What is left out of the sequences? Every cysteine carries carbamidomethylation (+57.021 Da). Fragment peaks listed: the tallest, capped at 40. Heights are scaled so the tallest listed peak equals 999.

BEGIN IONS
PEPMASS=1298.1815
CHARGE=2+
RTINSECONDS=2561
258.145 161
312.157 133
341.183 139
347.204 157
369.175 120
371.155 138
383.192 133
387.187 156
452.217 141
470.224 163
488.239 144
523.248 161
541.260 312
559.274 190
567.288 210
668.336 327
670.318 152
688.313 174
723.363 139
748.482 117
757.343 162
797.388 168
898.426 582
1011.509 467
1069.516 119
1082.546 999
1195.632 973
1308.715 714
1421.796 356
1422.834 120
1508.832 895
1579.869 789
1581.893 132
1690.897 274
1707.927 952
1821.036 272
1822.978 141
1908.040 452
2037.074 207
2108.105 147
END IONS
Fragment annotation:
  347.204 y3 +TAR
  567.288 y5 +GY
  668.336 y6 +T
  898.426 y8 +TE
  1011.509 y9 +L
  1082.546 y10 +A
  1195.632 y11 +I
  1308.715 y12 +I
  1421.796 y13 +L
  1508.832 y14 +S
  1579.869 y15 +A
  1707.927 y16 +Q
  1908.040 y18 +SI
  2037.074 y19 +E
  2108.105 y20 +A
  258.145 b3 +SAV
  387.187 b4 +E
  488.239 b5 +T
  559.274 b6 +A
  688.313 b7 +E
  1690.897 y16-17
  369.175 b4-18
  470.224 b5-18
  541.260 b6-18
  757.343 b8-18
  1069.516 b11-18
Sequence: SAVETAESIQASLIIALTETGYTAR
Posterior probability: 0.99
Modified residues: none | Bonds covered: 17 of 24 | Organism: Plasmodium falciparum | Measured neutral mass: 2594.348 Da | Order taken from the database: S1-V3, S8-I9, T18-E19, G21-Y22, T23-R25

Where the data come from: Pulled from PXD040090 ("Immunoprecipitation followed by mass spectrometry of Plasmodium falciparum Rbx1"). Origin (species): Plasmodium falciparum 3D7. Interaction partners of the Plasmodium falciparum RING-box protein Rbx1 were identified by Myc-Trap immunoprecipitation from parasites episomally expressing myc-tagged PfRbx1. Wild type D10 parasites processed the same way served as the control, with three experiments each. The sample: genotype: episomal PfRbx1-myc expression; treatment: Myc-Trap immunoprecipitation; extract: anti-Myc immunoprecipitate eluate. The peptides result from digestion with trypsin. Instrument = Q Exactive HF; fragmentation = HCD.